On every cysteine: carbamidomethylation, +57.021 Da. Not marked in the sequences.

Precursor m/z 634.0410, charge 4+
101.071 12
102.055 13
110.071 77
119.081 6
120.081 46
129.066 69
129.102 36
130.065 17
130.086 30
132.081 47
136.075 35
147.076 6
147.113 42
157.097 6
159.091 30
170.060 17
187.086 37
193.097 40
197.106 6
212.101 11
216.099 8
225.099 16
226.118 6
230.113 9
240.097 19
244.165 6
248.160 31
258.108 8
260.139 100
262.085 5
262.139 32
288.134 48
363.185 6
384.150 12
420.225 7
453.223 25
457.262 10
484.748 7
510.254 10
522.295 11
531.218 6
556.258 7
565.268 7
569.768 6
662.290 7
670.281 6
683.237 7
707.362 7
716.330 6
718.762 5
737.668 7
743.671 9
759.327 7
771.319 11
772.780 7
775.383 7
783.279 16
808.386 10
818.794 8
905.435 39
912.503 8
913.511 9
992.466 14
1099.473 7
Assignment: TWEQEM(+15.99)YHGLIHSPGNDFIDK (90%)
Modifications: oxidation on M6 | Theoretical neutral mass: 2532.1380 Da | Precursor error: -1.2 ppm | Explained intensity: 58% | Measured neutral mass: 2532.135 Da | Residues whose order the peaks leave open: T1-W2, E3-Y7, H8-I11, G15-D17, F18-I19
Labelled peaks: {"imm. Q": 101.07, "imm. E": 102.06, "imm. H": 110.07, "imm. F": 120.08, "y1-H2O": 129.10, "y1-NH3": 130.09, "imm. Y": 136.08, "y1": 147.11, "imm. W": 159.09, "int. HS": 225.10, "int. EQ-CO": 230.11, "int. EQ-H2O": 240.10, "int. EQ": 258.11, "a2": 260.14, "y2": 262.14, "b2": 288.13, "int. PGND": 384.15, "y8++": 453.22, "y4": 522.30, "int. PGNDF": 531.22, "y10-H2O++": 556.26, "y10++": 565.27, "y14++": 775.38, "y7": 808.39, "y8": 905.44, "y9": 992.47}

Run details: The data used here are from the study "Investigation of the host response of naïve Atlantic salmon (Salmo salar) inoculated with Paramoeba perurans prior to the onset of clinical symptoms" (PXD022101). This sample is of Salmo salar origin. Naive Atlantic salmon were challenged with the amoeba Paramoeba perurans, the cause of amoebic gill disease, and gill and serum were sampled from unchallenged controls and at 2, 3, 4, 7, 9, 11 and 14 days post-inoculation (four fish per timepoint). Label-free proteomics compared each timepoint with naive controls to characterise the early host immune response. This deposit holds serum runs only. The sample: material: blood serum. Enzymatic digestion was performed using trypsin. The measurements used Q Exactive as the mass spectrometer and HCD for fragmentation.